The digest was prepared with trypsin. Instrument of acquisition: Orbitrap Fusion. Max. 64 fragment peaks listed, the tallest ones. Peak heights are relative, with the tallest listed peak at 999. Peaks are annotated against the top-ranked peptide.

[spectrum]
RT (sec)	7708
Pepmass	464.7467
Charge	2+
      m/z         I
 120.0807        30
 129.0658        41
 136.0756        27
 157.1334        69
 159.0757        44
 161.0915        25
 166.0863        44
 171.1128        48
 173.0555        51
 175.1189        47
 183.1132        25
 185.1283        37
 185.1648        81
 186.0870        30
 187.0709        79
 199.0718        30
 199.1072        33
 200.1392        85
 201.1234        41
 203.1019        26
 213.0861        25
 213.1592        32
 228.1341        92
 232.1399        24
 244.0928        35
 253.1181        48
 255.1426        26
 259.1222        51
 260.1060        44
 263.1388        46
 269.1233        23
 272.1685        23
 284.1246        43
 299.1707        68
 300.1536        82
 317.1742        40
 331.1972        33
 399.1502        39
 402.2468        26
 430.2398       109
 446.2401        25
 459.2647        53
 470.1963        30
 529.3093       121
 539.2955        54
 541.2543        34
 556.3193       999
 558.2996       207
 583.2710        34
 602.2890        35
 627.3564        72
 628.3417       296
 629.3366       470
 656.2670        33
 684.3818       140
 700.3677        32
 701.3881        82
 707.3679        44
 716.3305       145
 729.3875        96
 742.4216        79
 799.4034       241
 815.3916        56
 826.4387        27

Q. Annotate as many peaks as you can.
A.
  159.0757 a2
  175.1189 y1
  187.0709 b2
  255.1426 y2-NH3
  272.1685 y2
  300.1536 b3
  430.2398 y4
  558.2996 y5
  629.3366 y6
  742.4216 y7

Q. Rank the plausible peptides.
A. DALAQGTPR
Chance of being right: 99%

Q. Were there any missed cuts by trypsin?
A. None.

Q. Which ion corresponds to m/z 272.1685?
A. The peak at m/z 272.1685 is assigned to y2, which represents the last 2 residues (PR), charge 1+.

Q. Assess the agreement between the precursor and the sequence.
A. Error in ppm: +1.6 (calculated m/z 464.7460).

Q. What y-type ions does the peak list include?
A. y1, y2, y4, y5, y6 and y7.